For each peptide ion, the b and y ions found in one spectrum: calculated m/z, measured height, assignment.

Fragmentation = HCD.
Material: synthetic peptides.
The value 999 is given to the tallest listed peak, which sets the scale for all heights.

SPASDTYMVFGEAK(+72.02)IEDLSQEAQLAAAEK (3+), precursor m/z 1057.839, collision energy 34
(147.113 452) "y1"
(185.092 999) "b2"
(256.129 669) "b3"
(276.155 226) "y2"
(343.161 167) "b4"
(347.193 336) "y3"
(418.230 536) "y4"
(458.188 364) "b5"
(489.267 462) "y5"
(559.236 235) "b6"
(602.351 304) "y6"
(687.349 135) "y13++"
(722.299 279) "b7"
(730.409 179) "y7"
(801.446 403) "y8"
(835.393 227) "b15++"
(1058.548 632) "y10"
(1145.580 162) "y11"
(1373.691 130) "y13"
(1377.644 263) "b25++"
(1502.733 165) "y14"

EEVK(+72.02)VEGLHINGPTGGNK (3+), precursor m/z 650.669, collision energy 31
(131.081 77) "y2++"
(147.113 659) "y1"
(259.092 826) "b2"
(261.156 173) "y2"
(279.642 10) "b4++"
(318.177 151) "y3"
(329.176 89) "b5++"
(372.685 8) "y8++"
(375.199 205) "y4"
(429.227 90) "y9++"
(476.246 61) "y5"
(497.757 260) "y10++"
(554.299 58) "y11++"
(573.299 16) "y6"
(582.810 355) "y12++"
(630.321 309) "y7"
(647.331 653) "y13++"
(696.865 999) "y14++"
(744.363 578) "y8"
(788.404 168) "b14++"
(796.923 557) "y15++"
(846.457 344) "y16++"
(857.448 334) "y9"
(994.506 101) "y10"
(1107.591 21) "y11"
(1164.612 86) "y12"
(1293.655 120) "y13"
(1392.723 82) "y14"

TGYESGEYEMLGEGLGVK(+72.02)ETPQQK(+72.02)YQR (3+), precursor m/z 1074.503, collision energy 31
(159.076 55) "b2"
(175.119 261) "y1"
(303.178 237) "y2"
(322.140 58) "b3"
(397.711 9) "y5++"
(451.182 85) "b4"
(461.741 7) "y6++"
(466.241 336) "y3"
(510.267 402) "y7++"
(538.214 33) "b5"
(560.791 277) "y8++"
(595.236 57) "b6"
(625.312 27) "y9++"
(666.357 173) "y4"
(724.278 88) "b7"
(725.370 81) "y10++"
(774.904 14) "y11++"
(794.416 149) "y5"
(803.415 46) "y12++"
(859.957 2) "y13++"
(887.342 68) "b8"
(888.468 49) "y14++"
(922.474 73) "y6"
(981.500 75) "y16++"
(1016.384 114) "b9"
(1019.527 999) "y7"
(1038.042 13) "y17++"
(1101.991 8) "b20++"
(1103.562 35) "y18++"
(1120.575 424) "y8"
(1147.425 80) "b10"
(1214.547 15) "b22++"
(1249.615 319) "y20++"
(1249.617 319) "y9"
(1260.509 90) "b11"
(1317.530 9) "b12"
(1378.634 6) "b24++"
(1446.573 24) "b13"
(1449.733 211) "y10"
(1503.594 77) "b14"
(1548.802 35) "y11"
(1605.823 82) "y12"
(1616.678 9) "b15"
(1673.700 35) "b16"
(1718.907 12) "y13"
(1772.768 40) "b17"
(1775.929 5) "y14"

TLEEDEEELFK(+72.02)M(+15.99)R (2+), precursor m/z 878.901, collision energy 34
(175.119 999) "y1"
(215.139 980) "b2"
(322.154 296) "y2"
(344.182 146) "b3"
(522.270 299) "y3"
(669.339 565) "y4"
(782.423 391) "y5"
(911.466 295) "y6"
(1040.508 339) "y7"
(1169.551 226) "y8"
(1284.578 301) "y9"
(1413.620 281) "y10"
(1542.663 242) "y11"

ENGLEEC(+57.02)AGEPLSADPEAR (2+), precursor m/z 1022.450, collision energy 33
(175.119 90) "y1"
(244.093 30) "b2"
(246.156 176) "y2"
(301.114 125) "b3"
(414.198 43) "b4"
(472.251 999) "y4"
(587.278 47) "y5"
(658.315 31) "y6"
(745.348 121) "y7"
(858.432 24) "y8"
(955.484 657) "y9"
(1084.527 45) "y10"
(1141.548 230) "y11"
(1212.585 151) "y12"
(1372.616 129) "y13"
(1501.659 66) "y14"
(1630.701 64) "y15"

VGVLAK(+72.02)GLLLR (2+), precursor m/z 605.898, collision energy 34
(157.097 159) "b2"
(175.119 255) "y1"
(256.166 325) "b3"
(288.203 74) "y2"
(369.250 26) "b4"
(386.258 57) "y6++"
(401.287 87) "y3"
(421.777 44) "y7++"
(440.287 22) "b5"
(478.319 55) "y8++"
(514.371 56) "y4"
(556.364 8) "y10++"
(571.393 613) "y5"
(640.403 8) "b6"
(771.509 579) "y6"
(810.508 7) "b8"
(842.546 999) "y7"
(955.630 654) "y8"
(1054.698 57) "y9"
(1111.720 179) "y10"

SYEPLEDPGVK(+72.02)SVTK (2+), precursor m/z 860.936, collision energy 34
(147.113 31) "y1"
(248.160 72) "y2"
(251.103 242) "b2"
(347.229 26) "y3"
(380.145 43) "b3"
(434.261 106) "y4"
(444.263 60) "y8++"
(477.198 28) "b4"
(566.298 7) "y10++"
(634.377 151) "y5"
(671.367 164) "y12++"
(719.325 12) "b6"
(733.445 25) "y6"
(790.467 60) "y7"
(887.520 999) "y8"
(1002.547 244) "y9"
(1131.589 197) "y10"
(1244.673 89) "y11"
(1341.726 276) "y12"
(1470.769 17) "y13"

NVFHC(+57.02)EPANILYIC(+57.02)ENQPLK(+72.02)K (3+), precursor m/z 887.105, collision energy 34
(147.113 432) "y1"
(214.119 99) "b2"
(347.229 454) "y2"
(557.366 999) "y4"
(591.772 810) "b10++"
(799.467 178) "y6"
(928.510 235) "y7"